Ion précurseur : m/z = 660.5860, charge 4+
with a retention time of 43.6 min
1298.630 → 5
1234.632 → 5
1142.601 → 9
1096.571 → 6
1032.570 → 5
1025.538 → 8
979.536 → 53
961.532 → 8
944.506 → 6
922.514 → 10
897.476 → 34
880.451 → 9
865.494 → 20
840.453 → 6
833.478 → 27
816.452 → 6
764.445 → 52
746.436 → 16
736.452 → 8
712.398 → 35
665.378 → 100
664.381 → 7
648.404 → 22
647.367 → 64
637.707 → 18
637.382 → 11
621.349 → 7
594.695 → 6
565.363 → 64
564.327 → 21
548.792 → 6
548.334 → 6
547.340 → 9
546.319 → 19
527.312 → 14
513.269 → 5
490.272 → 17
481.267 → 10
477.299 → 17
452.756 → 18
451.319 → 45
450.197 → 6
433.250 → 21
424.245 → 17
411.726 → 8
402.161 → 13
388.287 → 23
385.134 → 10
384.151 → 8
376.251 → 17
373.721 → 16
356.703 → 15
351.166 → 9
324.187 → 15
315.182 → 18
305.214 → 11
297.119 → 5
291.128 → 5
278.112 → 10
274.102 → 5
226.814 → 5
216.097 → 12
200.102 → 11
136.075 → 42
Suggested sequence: [TMTpro]-ATSTVTGGYAQSDAQGQM[Oxidation]NK[TMTpro] [secure]
Modified residues: a TMTpro tag on the N-terminus, oxidation on M18 and a TMTpro tag on K20
Monoisotopic mass: 2638.3154 Da
Share of listed intensity explained: 75%
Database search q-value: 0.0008
Precursor neutral mass: 2638.315 Da
Cleavage: one end was not made by the enzyme
Stretches of unproven order: A10-Q11, S12-D13
Labelled peaks:
665.38 b4+
565.36 y2+
647.37 b4-H2O+
979.54 b8+
764.45 b5+
451.32 y1+
136.08 immonium Y
712.40 y3+
897.48 y5+
833.48 y5-CH4SO+
648.40 y3-CH4SO+
564.33 b3+
865.49 b6+
546.32 b3-H2O+
477.30 b2+
376.25 b1+
746.44 b5-H2O+
356.70 y3++
402.16 AQSD internal
216.10 QS internal
200.10 AQ internal
637.38 a4+
305.21 tag ion
278.11 GGY internal
922.51 b7+
880.45 y5-NH3+
1142.60 b9+
736.45 a5+
1025.54 y6+
961.53 b8-H2O+
1096.57 y7+
450.20 YAQS internal
548.33 y2-NH3+
548.79 y7++
840.45 y4+
274.10 SDA internal
513.27 y6++
1298.63 y9+
1234.63 y9-CH4SO+
1032.57 y7-CH4SO+

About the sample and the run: The proteins had been digested by trypsin. Instrument for these spectra: Orbitrap Fusion Lumos.